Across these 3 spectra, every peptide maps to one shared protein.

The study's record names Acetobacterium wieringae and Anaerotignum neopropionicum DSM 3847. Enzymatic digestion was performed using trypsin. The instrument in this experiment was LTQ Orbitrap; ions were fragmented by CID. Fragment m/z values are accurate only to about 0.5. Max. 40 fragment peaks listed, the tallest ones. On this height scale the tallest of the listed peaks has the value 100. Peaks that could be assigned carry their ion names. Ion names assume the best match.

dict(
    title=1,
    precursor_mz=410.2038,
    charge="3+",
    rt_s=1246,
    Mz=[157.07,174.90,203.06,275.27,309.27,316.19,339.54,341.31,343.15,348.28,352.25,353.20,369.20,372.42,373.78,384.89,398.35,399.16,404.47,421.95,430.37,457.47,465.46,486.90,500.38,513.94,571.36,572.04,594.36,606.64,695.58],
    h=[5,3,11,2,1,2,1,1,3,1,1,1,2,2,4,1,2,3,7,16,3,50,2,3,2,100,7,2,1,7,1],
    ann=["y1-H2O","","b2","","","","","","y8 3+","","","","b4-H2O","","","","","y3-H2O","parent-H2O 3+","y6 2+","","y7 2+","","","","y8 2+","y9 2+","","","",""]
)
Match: SDIAFYDKNR (very strong, 99%)

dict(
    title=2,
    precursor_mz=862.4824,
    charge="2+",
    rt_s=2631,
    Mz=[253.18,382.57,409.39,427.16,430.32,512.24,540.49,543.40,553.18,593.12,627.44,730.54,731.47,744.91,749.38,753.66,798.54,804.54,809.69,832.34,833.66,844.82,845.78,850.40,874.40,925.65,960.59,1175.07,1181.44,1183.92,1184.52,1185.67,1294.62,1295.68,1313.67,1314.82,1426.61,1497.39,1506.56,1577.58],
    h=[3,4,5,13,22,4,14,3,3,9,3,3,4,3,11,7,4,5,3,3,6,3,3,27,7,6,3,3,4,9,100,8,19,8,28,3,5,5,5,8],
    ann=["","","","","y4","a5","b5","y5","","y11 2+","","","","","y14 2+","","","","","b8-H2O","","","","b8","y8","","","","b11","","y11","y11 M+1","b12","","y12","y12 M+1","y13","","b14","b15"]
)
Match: LIAIEPNVPSFLPDAK (very strong, 99%)

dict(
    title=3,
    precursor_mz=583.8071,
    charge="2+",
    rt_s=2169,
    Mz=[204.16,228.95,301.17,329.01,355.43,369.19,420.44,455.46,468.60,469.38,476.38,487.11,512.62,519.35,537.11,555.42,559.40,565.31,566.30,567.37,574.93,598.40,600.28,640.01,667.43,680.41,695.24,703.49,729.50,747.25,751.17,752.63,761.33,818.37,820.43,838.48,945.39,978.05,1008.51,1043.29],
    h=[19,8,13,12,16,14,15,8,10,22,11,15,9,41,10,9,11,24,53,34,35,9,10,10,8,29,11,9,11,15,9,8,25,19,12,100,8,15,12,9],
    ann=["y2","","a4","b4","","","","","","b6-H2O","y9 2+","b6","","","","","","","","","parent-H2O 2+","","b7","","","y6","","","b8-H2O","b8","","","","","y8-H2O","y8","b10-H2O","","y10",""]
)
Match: SAGISALFSEGK (very strong, 99%)

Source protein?
Aminotransferase (aspC, A0A136WFX4, Anaerotignum neopropionicum).

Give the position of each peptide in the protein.
SAGISALFSEGK (13-24), LIAIEPNVPSFLPDAK (145-160), SDIAFYDKNR (301-310).

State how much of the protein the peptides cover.
Sequence coverage: 38/395 residues, 10%.